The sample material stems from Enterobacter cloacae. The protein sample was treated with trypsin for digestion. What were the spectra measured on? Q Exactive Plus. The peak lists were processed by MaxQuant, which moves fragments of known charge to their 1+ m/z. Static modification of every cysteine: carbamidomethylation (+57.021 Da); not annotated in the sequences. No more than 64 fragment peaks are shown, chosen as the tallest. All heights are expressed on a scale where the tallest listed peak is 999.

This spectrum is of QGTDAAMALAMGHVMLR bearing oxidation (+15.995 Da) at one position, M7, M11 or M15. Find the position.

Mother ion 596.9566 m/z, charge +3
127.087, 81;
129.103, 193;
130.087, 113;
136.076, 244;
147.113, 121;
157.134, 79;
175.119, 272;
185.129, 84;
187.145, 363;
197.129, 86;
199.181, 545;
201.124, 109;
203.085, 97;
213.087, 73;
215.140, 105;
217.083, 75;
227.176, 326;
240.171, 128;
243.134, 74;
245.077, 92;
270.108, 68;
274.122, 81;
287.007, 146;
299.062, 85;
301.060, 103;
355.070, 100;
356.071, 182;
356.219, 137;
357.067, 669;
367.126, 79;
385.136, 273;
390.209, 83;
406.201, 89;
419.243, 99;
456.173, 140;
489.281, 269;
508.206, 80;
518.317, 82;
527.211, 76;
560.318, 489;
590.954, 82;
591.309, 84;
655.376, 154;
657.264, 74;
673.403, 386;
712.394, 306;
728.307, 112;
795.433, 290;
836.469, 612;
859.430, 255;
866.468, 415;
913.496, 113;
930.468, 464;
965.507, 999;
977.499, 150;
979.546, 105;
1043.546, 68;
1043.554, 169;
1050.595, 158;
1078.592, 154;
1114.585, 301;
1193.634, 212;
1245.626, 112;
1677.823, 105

What is seen for y9 at 1043.546 and y10 at 1114.585 fits M11 and does not fit M7. The observation of y3 at 419.243, y5 at 655.376 and y6 at 712.394 is consistent with M11 and inconsistent with M15. Answer: M11 (QGTDAAMALAM[Oxidation]GHVMLR).

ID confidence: 99%
Ion assignments:
ion	m/z
y8-CH4SO	866.47
y6	712.39
y10	1114.59
y7-CH4SO	795.43
b4-NH3	385.14
y1	175.12
y10-CH4SO	1050.60
y5	655.38
b5-NH3	456.17
y11	1245.63
b8-H2O	728.31
y9-CH4SO	979.55
y3	419.24
y4	518.32
p-H2O 3+	590.95
internal AAM	274.12
b6-NH3	527.21
b7-H2O	657.26
b3-NH3	270.11
y9	1043.55